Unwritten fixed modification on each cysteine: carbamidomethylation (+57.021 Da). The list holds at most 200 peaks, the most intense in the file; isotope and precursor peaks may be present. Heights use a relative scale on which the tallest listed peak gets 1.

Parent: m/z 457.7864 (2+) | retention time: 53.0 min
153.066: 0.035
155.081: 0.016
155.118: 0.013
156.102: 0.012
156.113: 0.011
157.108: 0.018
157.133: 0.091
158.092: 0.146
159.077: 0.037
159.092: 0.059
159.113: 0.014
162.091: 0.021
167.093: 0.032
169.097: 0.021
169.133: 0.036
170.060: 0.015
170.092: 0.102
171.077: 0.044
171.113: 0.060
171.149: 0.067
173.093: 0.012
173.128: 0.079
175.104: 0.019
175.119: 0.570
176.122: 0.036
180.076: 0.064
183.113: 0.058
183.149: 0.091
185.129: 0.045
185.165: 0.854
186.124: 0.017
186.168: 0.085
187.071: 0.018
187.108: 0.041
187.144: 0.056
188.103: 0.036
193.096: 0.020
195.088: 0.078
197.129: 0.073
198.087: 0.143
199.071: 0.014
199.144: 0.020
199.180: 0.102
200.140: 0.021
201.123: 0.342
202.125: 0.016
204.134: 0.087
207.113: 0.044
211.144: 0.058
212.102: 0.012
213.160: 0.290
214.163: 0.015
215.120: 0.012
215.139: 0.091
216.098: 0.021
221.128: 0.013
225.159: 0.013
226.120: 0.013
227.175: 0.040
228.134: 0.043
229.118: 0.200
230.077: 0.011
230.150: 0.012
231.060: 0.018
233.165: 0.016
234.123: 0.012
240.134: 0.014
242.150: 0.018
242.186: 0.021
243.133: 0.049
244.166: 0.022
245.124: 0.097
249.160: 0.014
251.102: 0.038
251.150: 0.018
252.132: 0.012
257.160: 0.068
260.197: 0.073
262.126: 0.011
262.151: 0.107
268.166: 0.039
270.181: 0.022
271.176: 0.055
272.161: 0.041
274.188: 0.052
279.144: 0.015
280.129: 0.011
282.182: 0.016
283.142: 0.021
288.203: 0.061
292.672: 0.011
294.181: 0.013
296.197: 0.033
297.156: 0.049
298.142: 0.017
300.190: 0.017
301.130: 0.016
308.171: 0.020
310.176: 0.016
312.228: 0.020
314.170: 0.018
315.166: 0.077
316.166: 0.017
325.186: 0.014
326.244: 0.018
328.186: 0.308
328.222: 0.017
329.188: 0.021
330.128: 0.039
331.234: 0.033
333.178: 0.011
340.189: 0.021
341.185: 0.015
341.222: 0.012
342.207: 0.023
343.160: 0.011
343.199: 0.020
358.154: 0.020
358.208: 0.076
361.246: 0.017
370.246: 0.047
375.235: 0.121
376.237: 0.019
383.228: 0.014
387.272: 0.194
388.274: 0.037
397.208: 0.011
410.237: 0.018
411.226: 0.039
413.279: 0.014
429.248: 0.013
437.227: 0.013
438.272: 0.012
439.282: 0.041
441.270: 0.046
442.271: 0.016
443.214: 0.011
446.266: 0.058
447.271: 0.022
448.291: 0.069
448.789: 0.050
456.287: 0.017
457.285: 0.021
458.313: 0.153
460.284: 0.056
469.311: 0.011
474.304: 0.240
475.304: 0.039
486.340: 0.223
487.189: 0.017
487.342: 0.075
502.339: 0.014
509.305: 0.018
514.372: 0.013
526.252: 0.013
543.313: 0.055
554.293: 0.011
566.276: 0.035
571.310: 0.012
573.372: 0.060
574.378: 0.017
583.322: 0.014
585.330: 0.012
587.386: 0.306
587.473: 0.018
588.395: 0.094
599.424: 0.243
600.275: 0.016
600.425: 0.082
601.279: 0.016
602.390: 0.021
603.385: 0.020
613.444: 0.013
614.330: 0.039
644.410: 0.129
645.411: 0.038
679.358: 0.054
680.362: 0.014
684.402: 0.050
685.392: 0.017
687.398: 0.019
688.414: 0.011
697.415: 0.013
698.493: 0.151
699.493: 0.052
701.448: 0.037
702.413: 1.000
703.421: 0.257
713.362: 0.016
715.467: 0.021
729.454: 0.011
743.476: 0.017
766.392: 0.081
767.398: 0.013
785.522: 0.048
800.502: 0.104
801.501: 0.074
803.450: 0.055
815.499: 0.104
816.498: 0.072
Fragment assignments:
mz,ion
175.119,y(1)
262.151,y(2)
375.235,y(3)
474.304,y(4)
587.386,y(5)
702.413,y(6)
213.160,b(2)
328.186,b(3)
441.270,b(4)
157.108,y(1)-H2O
158.092,y(1)-NH3
245.124,y(2)-NH3
358.208,y(3)-NH3
684.402,y(6)-H2O
685.392,y(6)-NH3
343.199,y(6)-NH3(2+)
310.176,b(3)-H2O
185.165,a(2)
300.190,a(3)
413.279,a(4)
173.128,int. IS-CO
183.113,int. IS-H2O
201.123,int. IS
229.118,int. DI
326.244,int. IVI
176.122,y(1)+i
186.168,a(2)+i
202.125,int. IS+i
214.163,b(2)+i
329.188,b(3)+i
376.237,y(3)+i
442.271,b(4)+i
475.304,y(4)+i
588.395,y(5)+i
703.421,y(6)+i
Best hit: LVDIVISR
Probability: 0.99
Molecular formula: C41H75N11O12
Precursor mass error: -1.6 ppm
Intensity explained: 47%
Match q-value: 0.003
Order not shown by the fragments: L1-V2

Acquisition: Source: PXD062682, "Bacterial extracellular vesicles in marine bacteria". Recorded for this sample: organism: marine metagenome; setting: surface seawater, about 6 m depth, South Pacific Ocean. Proteolysis was carried out with trypsin. The instrument in this experiment was Q Exactive HF; ions were fragmented by HCD.